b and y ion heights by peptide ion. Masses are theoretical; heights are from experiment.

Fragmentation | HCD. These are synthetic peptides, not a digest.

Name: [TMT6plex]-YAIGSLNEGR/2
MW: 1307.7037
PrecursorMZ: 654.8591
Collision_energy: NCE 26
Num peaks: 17
175.119 210 y1
232.140 999 y2
393.234 529 b1
464.271 480 b2
475.226 60 y4
577.355 529 b3
588.310 40 y5
634.376 170 b4
675.342 110 y6
721.408 230 b5
732.363 549 y7
834.492 280 b6
845.448 340 y8
916.485 679 y9
948.535 190 b7
1077.578 799 b8
1134.599 210 b9

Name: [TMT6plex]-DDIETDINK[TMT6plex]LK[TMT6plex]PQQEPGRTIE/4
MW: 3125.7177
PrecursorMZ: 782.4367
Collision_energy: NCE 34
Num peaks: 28
148.060 95 y1
261.145 48 y2
345.197 333 b1
460.224 761 b2
573.308 190 b3
658.389 999 b11+++
672.367 809 y6
699.412 95 y14+++
702.351 238 b4
733.426 143 b13+++
737.107 714 y15+++
751.909 238 b9++
756.423 95 y11++
776.112 190 b14+++
801.410 48 y7
803.398 48 b5
808.451 143 b10++
809.132 95 y17+++
812.965 95 y12++
819.126 380 b15+++
870.484 95 b17+++
889.841 95 y19+++
918.425 571 b6
928.183 48 y20+++
929.469 48 y8
987.080 48 b11++
1048.615 48 y14++
1154.580 476 y10

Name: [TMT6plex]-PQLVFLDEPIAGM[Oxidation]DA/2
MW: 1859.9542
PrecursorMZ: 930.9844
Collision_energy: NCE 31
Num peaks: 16
205.082 40 y2
352.117 190 y3
409.139 170 y4
455.282 100 b2
480.176 260 y5
568.366 230 b3
667.434 639 b4
690.313 350 y7
814.502 440 b5
927.586 380 b6
1042.613 569 b7
1171.656 999 b8
1268.709 90 b9
1381.793 350 b10
1452.830 180 b11
1509.851 40 b12

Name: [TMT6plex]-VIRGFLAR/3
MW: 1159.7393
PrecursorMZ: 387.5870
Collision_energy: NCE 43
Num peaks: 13
175.119 999 y1
246.156 290 y2
299.716 120 b3++
328.226 160 b4++
329.239 919 b1
359.240 290 y3
401.760 160 b5++
416.761 100 y7++
442.323 220 b2
458.303 40 b6++
506.309 120 y4
563.330 390 y5
802.514 30 b5